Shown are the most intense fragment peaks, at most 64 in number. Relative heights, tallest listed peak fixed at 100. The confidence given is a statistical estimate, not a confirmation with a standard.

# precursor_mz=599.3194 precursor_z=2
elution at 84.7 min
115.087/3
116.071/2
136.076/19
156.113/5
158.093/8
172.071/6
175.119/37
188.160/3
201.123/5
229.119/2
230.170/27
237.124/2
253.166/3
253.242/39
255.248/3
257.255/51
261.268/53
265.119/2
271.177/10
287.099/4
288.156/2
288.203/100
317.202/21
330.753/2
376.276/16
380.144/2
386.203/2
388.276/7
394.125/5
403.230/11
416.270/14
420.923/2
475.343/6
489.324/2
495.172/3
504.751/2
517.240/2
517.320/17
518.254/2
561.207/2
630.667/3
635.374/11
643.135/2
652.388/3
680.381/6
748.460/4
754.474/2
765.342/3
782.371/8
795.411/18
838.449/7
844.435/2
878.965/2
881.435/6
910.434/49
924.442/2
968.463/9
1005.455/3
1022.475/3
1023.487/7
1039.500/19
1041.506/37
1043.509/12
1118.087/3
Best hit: (tmt)-SVTYDDLR
ID confidence: secure
Modifications: a TMT 6/10/11-plex tag on the N-terminus; Calculated monoisotopic mass: 1196.6240 Da; Precursor mass error: +0.2 ppm; Cleavages seen: 7 of 7; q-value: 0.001; Protein: OCIA domain-containing protein (MGAL_10B036504, A0A8B6FMU0); Location: 115-122; Neutral mass: 1196.624 Da
Peak identities:
115.087/3 <?>
116.071/2 <?>
136.076/19 <Imm-Y>
156.113/5 <?>
158.093/8 <y1-NH3>
172.071/6 <?>
175.119/37 <y1>
188.160/3 <?>
201.123/5 <int VT>
229.119/2 <int DL>
230.170/27 <intact tag>
237.124/2 <int TY-CO>
253.166/3 <?>
253.242/39 <?>
255.248/3 <?>
257.255/51 <?>
261.268/53 <?>
265.119/2 <int TY>
271.177/10 <y2-NH3>
287.099/4 <?>
288.156/2 <?>
288.203/100 <y2>
317.202/21 <b1>
330.753/2 <?>
376.276/16 <?>
380.144/2 <int TYD>
386.203/2 <y3-NH3>
388.276/7 <a2>
394.125/5 <int YDD>
403.230/11 <y3>
416.270/14 <b2>
420.923/2 <?>
475.343/6 <?>
489.324/2 <a3>
495.172/3 <int TYDD>
504.751/2 <?>
517.240/2 <?>
517.320/17 <b3>
518.254/2 <y4>
561.207/2 <?>
630.667/3 <?>
635.374/11 <?>
643.135/2 <?>
652.388/3 <a4>
680.381/6 <b4>
748.460/4 <?>
754.474/2 <?>
765.342/3 <y6-NH3>
782.371/8 <y6>
795.411/18 <b5>
838.449/7 <?>
844.435/2 <?>
878.965/2 <?>
881.435/6 <y7>
910.434/49 <b6>
924.442/2 <?>
968.463/9 <?>
1005.455/3 <?>
1022.475/3 <?>
1023.487/7 <?>
1039.500/19 <?>
1041.506/37 <?>
1043.509/12 <?>
1118.087/3 <?>

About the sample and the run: The sample comes from Mytilus galloprovincialis. For digestion, trypsin was used. Run on LTQ Orbitrap Elite.